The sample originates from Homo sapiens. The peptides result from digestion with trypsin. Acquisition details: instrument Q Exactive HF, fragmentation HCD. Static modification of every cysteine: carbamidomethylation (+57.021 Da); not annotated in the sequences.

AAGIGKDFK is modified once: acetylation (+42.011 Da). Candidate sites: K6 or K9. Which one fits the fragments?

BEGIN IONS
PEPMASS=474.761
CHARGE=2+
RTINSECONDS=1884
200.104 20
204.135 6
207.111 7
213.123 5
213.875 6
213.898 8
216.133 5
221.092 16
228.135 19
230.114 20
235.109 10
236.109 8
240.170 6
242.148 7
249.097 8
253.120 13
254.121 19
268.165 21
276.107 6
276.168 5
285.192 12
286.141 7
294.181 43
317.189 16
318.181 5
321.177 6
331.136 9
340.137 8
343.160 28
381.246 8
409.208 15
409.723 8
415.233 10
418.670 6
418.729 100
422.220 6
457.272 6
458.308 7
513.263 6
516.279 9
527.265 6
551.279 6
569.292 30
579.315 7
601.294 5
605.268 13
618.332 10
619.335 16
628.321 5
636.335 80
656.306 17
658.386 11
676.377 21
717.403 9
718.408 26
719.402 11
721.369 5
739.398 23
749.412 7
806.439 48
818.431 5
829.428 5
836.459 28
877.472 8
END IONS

When tested against y2 at 294.181 and y3 at 409.208, the placement at K6 holds and the placement at K9 does not. The modification lies on K6, hence AAGIGK[Acetyl]DFK.

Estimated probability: 0.99
Fragment ions:
y5	636.335
y7	806.439
y2	294.181
int(GK[Acetyl]D)	343.160
b3	200.104
int(GIG)	228.135
y3	409.208
y5-H2O	618.332
y8	877.472
y6	749.412
int(AGI)	242.148
y4	579.315
y2-H2O	276.168